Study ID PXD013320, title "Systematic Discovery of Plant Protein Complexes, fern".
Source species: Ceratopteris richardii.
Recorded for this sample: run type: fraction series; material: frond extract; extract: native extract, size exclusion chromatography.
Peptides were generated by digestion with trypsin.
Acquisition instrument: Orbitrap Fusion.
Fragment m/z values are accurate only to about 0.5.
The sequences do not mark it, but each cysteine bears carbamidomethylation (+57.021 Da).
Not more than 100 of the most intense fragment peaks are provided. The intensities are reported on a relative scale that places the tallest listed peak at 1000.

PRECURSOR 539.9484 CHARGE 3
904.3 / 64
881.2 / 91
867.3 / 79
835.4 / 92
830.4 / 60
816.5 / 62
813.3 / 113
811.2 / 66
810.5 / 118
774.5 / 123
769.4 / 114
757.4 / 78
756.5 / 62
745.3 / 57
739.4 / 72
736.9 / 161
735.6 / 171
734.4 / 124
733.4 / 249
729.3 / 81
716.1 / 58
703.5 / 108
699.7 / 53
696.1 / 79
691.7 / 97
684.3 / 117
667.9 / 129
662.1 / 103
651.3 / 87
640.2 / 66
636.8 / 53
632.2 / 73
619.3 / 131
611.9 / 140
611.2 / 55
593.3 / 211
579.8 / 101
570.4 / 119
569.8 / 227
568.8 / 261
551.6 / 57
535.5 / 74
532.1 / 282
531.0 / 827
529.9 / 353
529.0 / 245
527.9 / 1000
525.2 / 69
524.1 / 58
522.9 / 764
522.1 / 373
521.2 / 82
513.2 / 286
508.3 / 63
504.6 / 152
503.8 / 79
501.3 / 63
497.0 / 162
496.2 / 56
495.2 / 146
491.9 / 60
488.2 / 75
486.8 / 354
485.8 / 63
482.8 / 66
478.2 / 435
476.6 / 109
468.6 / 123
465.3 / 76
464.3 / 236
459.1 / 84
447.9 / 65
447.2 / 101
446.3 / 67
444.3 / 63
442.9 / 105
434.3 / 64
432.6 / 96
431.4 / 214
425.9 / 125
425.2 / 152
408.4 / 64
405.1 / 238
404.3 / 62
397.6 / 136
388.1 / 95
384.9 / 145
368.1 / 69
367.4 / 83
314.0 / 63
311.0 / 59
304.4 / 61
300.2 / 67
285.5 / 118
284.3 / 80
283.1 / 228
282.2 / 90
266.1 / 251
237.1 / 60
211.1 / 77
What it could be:
1. EGPPTFQKPAM[Oxidation]TVAK (secure, 99%)
PTMs: oxidation on M11 | Elemental formula: C72H116N18O22S | Error: +0.1 ppm | Share of listed intensity explained: 18%
Fragment matches: b3-H2O = 266.1, y7²⁺ = 367.4, y8²⁺ = 431.4, b5-H2O = 464.3, b5-H2O M+1 = 465.3, y13³⁺ = 478.2, y9²⁺ = 495.2, y10²⁺ = 568.8, y11²⁺ or y6-NH3 = 619.3, b12²⁺ = 651.3, y12²⁺ = 667.9, y7 = 733.4, y7 M+1 = 734.4, b7 = 757.4